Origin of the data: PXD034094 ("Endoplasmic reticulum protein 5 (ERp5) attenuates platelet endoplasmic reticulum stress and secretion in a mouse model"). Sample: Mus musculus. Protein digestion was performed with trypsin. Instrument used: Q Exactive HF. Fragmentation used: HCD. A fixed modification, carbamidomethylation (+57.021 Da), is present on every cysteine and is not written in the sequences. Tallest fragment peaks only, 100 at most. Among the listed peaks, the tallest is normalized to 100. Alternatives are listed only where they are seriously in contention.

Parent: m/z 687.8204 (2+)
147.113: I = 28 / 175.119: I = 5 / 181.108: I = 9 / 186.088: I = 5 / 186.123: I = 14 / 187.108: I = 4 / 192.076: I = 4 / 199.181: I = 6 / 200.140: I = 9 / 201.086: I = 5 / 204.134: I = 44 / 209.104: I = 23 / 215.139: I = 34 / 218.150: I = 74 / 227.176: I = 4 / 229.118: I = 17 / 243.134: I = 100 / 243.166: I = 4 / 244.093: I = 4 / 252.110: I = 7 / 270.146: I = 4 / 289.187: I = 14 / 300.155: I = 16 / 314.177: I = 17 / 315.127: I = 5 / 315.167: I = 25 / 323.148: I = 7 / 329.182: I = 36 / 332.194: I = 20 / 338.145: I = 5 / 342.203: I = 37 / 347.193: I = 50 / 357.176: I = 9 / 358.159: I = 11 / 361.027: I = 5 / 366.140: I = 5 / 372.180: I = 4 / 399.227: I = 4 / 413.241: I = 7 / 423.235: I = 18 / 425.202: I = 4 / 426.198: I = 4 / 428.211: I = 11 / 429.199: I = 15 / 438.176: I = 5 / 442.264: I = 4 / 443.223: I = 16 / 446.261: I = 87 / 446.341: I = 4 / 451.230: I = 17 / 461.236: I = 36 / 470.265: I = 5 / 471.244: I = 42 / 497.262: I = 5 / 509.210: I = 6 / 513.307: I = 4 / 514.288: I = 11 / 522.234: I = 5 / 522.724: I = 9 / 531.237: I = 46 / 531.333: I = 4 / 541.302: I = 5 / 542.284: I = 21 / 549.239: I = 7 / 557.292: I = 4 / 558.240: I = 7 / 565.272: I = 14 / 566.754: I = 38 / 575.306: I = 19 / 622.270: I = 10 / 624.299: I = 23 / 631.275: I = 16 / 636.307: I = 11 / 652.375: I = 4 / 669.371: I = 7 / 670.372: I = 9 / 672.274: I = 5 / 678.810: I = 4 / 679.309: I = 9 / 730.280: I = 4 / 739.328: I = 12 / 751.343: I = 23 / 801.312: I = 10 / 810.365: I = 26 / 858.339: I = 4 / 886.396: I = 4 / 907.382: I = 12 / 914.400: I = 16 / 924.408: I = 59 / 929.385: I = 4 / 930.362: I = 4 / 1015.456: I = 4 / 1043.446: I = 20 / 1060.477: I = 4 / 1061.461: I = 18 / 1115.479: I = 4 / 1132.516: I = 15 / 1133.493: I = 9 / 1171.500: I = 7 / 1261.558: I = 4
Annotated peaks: 147.113 -> y1, 204.134 -> y2, 332.194 -> y3, 461.236 -> y4, 624.299 -> y5, 739.328 -> y6, 810.365 -> y7, 924.408 -> y8, 1061.461 -> y9, 531.237 -> y9^2, 566.754 -> y10^2, 1261.558 -> y11, 631.275 -> y11^2, 243.134 -> b2, 451.230 -> b4, 565.272 -> b5, 636.307 -> b6, 751.343 -> b7, 914.400 -> b8, 1043.446 -> b9, 1171.500 -> b10, 186.123 -> y2-H2O, 187.108 -> y2-NH3, 315.167 -> y3-NH3, 443.223 -> y4-H2O, 907.382 -> y8-NH3, 522.724 -> y9-NH3^2, 1115.479 -> y10-NH3, 558.240 -> y10-NH3^2, 622.270 -> y11-H2O^2, 215.139 -> a2, 423.235 -> a4, 678.810 -> precursor-H2O^2, 679.309 -> precursor-NH3^2, 181.108 -> int AH-CO, 186.088 -> int NA, 201.086 -> int EA, 209.104 -> int AH, 252.110 -> int HN, 315.127 -> int EQG, 323.148 -> int AHN, 338.145 -> int EAH, 438.176 -> int HNAD
Match: IEAHNADYEQGK, probability 99%
Mods: none | Formula: C58H87N17O22 | Bonds covered: 11 of 11 | Species: Mus musculus